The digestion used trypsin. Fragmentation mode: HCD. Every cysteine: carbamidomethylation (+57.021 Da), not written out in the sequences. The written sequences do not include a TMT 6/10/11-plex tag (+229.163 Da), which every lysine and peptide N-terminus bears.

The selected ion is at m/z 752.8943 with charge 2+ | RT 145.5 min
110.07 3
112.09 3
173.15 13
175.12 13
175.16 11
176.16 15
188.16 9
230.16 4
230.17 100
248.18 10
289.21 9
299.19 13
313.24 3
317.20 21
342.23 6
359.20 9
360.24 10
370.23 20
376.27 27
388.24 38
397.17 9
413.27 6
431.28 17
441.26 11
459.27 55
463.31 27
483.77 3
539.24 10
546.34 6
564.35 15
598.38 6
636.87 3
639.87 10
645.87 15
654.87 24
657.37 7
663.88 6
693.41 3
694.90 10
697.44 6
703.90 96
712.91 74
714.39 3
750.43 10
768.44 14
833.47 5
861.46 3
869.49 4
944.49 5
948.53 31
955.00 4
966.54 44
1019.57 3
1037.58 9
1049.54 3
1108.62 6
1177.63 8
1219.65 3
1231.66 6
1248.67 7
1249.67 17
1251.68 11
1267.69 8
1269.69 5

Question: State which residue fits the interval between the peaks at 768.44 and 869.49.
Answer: For a gap of 101.05, the match is threonine (T), with residue mass 101.05.

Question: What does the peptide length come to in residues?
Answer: Residue count: 10.

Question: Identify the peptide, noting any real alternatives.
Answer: S(ph)AAPTGFTSK (95%)

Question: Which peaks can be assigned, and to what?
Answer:
- 376.27: y1
- 463.31: y2
- 564.35: y3
- 768.44: y5
- 869.49: y6
- 966.54: y7
- 483.77: y7++
- 1037.58: y8
- 1108.62: y9
- 397.17: b1
- 539.24: b3
- 546.34: y3-H2O
- 693.41: y4-H2O
- 750.43: y5-H2O
- 948.53: y7-H2O
- 1019.57: y8-H2O
- 370.23: b2-H3PO4
- 441.26: b3-H3PO4
- 944.49: b8-H3PO4
- 703.90: precursor-H3PO4++
- 230.17: whole tag

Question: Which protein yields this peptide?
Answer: Uncharacterized protein (CHLRE_15g637050v5, A8JEB9), residues 75 to 84.

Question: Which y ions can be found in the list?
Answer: y1, y2, y3, y5, y6, y7, y8 and y9.